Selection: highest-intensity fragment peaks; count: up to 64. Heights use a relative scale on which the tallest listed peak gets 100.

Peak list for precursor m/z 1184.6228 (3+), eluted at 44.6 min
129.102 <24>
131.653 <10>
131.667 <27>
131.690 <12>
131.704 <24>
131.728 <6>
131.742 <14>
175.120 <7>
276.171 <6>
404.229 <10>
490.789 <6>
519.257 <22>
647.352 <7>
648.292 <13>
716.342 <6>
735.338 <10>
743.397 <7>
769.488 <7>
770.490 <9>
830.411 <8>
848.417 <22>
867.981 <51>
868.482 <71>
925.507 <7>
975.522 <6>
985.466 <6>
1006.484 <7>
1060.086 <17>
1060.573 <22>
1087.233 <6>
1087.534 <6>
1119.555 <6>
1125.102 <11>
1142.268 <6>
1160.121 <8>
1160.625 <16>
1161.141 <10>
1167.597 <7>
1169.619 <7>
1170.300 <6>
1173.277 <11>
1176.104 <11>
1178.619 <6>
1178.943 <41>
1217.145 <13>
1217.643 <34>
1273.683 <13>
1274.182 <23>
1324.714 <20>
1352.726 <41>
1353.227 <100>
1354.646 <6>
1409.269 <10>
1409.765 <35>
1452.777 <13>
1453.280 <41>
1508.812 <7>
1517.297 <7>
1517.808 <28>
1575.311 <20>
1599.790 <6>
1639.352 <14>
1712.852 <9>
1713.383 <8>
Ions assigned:
175.120,y1
490.789,y7²⁺
647.352,y10²⁺
867.981,y15²⁺
925.507,y16²⁺
1060.086,y19²⁺
1160.121,y21²⁺
1217.145,y22²⁺
1273.683,y23²⁺
1352.726,y25²⁺
1409.269,y26²⁺
1452.777,y27²⁺
1517.297,y28²⁺
276.171,b2
404.229,b3
519.257,b4
648.292,b5
735.338,b6
848.417,b7
1006.484,b9
1119.555,b10
830.411,b7-H2O
1178.619,prec-H2O³⁺
1178.943,prec-NH3³⁺
868.482,y15²⁺+i
1160.625,y21²⁺+i
1217.643,y22²⁺+i
1274.182,y23²⁺+i
1353.227,y25²⁺+i
1453.280,y27²⁺+i
ID: KFQDESIGTLNAEGLVDGLTGISPERPYILYR
Probability correct: 90%
Modifications: none; Chemical formula: C159H251N41O51; Calculated mass: 3550.8308 Da; Bond coverage: 15 of 31; From protein: RagB/SusD domain-containing protein (Celly_1793, F0RBY2); Observed mass: 3550.847 Da; Stretches of unproven order: K1-F2, G8-T9, A12-E13, G14-V16, G18-I22, S23-E25, R26-Y31

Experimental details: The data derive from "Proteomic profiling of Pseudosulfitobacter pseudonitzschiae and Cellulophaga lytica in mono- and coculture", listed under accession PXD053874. The study's record names Cellulophaga lytica and Pseudosulfitobacter pseudonitzschiae. Conditions of this sample: material: cells from agar colonies; medium: RMAR agar (1.2% agar). The digestion used trypsin. Instrument used: Orbitrap Exploris 480. Fragmentation used: HCD.